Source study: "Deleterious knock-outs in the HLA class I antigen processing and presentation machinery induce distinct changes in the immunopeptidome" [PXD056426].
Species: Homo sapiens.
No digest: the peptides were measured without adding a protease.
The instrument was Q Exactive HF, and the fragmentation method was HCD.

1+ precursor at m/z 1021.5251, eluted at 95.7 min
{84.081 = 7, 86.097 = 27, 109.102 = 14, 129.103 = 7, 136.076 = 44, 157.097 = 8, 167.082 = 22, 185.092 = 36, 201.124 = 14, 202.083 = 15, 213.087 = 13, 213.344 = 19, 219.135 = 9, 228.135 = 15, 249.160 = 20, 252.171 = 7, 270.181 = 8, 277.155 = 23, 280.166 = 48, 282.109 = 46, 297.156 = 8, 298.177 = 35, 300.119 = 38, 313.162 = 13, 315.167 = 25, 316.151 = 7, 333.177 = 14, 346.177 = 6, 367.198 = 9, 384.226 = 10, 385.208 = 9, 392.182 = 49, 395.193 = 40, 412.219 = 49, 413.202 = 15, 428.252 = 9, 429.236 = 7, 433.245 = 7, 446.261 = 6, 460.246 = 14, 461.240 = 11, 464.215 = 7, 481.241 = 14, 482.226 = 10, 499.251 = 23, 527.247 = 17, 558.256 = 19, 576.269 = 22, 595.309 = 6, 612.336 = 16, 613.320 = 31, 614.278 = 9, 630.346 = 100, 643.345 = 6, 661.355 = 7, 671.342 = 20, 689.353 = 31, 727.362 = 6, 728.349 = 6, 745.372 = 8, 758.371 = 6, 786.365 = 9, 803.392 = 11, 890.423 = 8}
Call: YLDPSLNSL
Confidence in the match: firm
Chemical formula: C46H72N10O16
Precursor mass error: +4.9 ppm
Matched intensity: 77%
Bond coverage: 6 of 8
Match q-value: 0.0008
Protein: RPA-related protein RADX (RADX, Q6NSI4)
Order taken from the database: Y1-L2, P4-S5
Assignments: imm. L/I 86.097; imm. Y 136.076; internal-PS-CO 157.097; internal-PS-H2O 167.082; internal-PS 185.092; y2-H2O 201.124; internal-NS 202.083; internal-DP 213.087; y2 219.135; internal-LN 228.135; a2 249.160; b2 277.155; internal-PSL-H2O 280.166; internal-DPS-H2O 282.109; internal-PSL 298.177; internal-DPS 300.119; y3-H2O 315.167; y3 333.177; b3 392.182; internal-PSLN 412.219; internal-LDPS 413.202; y4-H2O 428.252; y4-NH3 429.236; y4 446.261; internal-PSLNS 499.251; b5-H2O 558.256; b5 576.269; y6-H2O 612.336; y6-NH3 613.320; y6 630.346; a6 661.355; b6-H2O 671.342; b6 689.353; y7-H2O 727.362; y7-NH3 728.349; y7 745.372; b7-NH3 786.365; b7 803.392; b8 890.423